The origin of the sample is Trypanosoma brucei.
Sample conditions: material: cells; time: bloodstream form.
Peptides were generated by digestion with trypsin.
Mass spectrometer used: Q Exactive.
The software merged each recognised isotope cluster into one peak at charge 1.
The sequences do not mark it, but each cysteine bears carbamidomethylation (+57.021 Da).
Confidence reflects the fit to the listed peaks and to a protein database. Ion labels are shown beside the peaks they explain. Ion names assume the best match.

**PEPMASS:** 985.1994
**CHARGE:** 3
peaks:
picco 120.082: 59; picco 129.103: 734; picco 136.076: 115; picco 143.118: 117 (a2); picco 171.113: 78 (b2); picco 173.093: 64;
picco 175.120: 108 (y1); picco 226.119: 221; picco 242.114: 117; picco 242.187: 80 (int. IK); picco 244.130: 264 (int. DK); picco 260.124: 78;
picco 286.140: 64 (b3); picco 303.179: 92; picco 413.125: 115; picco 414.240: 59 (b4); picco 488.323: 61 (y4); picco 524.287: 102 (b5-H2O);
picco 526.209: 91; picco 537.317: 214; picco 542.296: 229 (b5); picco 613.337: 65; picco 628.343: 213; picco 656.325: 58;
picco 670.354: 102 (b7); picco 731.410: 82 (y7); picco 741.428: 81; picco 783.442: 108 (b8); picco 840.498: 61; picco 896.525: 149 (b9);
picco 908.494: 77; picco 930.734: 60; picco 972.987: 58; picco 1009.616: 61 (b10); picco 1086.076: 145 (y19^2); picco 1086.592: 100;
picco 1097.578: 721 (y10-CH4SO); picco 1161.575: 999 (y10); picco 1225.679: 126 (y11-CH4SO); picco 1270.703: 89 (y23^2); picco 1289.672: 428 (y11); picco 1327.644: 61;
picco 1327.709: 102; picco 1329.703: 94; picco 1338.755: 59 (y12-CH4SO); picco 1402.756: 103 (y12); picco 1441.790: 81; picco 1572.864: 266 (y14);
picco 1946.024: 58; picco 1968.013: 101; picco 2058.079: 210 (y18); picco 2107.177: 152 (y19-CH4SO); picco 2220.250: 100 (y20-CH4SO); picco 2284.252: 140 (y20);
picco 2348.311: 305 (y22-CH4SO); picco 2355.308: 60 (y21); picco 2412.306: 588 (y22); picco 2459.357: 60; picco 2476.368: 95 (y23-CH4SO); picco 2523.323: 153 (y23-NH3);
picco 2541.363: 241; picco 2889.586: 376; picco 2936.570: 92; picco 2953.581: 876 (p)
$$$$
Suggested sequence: GIDKQGALLLEQDGIIKPWM[Oxidation]GGEISLR [99%]
PTMs: oxidation on M20; Chemical formula: C131H217N35O40S; Precursor mass error: +0.7 ppm; Order not shown by the fragments: G1-I2, E11-D13, G14-I15, P18-M20, G21-E23, I24-L26